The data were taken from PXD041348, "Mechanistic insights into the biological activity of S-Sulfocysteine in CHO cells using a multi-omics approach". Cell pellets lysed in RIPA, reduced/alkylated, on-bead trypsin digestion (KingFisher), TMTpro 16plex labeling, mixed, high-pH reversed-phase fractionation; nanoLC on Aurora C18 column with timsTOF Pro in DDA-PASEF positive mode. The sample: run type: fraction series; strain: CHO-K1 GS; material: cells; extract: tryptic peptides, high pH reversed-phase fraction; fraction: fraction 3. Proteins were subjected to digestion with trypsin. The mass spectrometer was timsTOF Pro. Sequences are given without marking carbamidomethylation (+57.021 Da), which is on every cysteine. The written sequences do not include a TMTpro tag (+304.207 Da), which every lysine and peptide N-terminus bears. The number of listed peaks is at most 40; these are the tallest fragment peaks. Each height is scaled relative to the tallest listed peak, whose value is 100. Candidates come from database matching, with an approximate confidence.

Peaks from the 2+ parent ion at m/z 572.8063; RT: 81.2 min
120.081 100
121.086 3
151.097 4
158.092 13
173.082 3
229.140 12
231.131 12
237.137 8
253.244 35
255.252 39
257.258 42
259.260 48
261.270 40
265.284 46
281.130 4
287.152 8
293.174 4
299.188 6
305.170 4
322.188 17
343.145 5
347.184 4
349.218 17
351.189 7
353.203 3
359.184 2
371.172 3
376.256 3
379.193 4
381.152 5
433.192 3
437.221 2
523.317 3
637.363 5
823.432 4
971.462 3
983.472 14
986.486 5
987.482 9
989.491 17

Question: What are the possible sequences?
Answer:
* AFNADFR - good

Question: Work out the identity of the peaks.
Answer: 120.081 immonium F, 121.086 immonium F iso1, 158.092 y(1)-NH3, 322.188 y(2), 376.256 b(1), 437.221 y(3), 523.317 b(2), 637.363 b(3), 823.432 b(5)

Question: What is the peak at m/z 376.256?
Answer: m/z: 376.256 | Ion: b(1) | Description: the first residue (A), charge 1+

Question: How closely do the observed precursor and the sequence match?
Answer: Calc. m/z 572.8072, error -1.5 ppm.

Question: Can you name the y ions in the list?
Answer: y2 and y3.

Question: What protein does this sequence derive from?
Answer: D(1B) dopamine receptor (Drd5, A0A8C2QC69), residues 355 to 361; the same sequence is also encoded elsewhere (other genes: 3).